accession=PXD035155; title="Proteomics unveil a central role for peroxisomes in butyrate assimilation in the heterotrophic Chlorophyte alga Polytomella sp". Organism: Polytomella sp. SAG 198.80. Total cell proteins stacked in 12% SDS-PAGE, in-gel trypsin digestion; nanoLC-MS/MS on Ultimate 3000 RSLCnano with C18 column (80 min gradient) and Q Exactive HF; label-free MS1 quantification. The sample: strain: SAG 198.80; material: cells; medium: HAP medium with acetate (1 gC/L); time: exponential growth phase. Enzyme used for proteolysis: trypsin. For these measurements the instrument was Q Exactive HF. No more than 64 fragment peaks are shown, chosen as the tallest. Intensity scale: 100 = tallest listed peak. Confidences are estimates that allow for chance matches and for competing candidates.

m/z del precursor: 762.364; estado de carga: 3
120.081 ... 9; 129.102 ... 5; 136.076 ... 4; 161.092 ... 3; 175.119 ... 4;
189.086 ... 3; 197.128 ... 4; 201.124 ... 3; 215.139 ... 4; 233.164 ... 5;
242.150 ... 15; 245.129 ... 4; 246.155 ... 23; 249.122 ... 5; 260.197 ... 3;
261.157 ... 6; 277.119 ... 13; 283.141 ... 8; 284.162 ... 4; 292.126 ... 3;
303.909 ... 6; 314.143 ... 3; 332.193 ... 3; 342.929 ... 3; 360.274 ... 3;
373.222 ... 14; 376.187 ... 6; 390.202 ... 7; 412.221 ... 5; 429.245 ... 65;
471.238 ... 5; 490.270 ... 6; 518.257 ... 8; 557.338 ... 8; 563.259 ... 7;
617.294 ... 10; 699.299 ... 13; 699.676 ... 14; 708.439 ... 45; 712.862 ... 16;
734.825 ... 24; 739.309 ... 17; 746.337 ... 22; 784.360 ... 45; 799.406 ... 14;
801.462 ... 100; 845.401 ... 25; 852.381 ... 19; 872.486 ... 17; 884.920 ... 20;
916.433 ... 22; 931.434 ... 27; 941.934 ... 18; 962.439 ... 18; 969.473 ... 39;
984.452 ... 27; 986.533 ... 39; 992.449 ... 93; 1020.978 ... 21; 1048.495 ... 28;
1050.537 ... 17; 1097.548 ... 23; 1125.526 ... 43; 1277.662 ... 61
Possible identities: no confident match